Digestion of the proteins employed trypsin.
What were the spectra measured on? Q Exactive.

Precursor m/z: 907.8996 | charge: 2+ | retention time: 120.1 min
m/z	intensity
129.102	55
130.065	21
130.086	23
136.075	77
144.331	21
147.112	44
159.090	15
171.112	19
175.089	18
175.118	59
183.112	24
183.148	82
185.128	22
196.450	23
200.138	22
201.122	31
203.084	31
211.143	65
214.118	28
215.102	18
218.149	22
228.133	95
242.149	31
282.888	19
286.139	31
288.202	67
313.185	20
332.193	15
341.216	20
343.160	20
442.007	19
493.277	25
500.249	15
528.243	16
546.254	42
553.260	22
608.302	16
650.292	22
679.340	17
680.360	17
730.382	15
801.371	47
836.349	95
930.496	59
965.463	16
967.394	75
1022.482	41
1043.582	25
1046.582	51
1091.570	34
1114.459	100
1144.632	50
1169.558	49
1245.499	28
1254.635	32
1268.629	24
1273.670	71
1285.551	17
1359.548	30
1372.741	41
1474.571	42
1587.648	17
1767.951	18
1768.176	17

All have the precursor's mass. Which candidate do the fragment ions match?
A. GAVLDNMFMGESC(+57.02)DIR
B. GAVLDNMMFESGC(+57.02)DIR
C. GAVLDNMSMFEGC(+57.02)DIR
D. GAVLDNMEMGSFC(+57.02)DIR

A, which is GAVLDNMFMGESC(+57.02)DIR.

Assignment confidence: secure, 99%
Explained peaks: 175.118 (y1); 200.138 (a3); 228.133 (b3); 288.202 (y2); 341.216 (b4); 343.160 (internal LDN); 553.260 (b6-NH3); 650.292 (y5); 836.349 (y7); 967.394 (y8); 1114.459 (y9); 1245.499 (y10); 1359.548 (y11); 1474.571 (y12); 1587.648 (y13)
Apparently also in the isolation window: MALQVETLTVQLQGER, 2+, precursor 908.49. Ions: 203.084 (b2); 730.382 (y6); 930.496 (y8); 1043.582 (y9); 1144.632 (y10); 1273.670 (y11); 1372.741 (y12)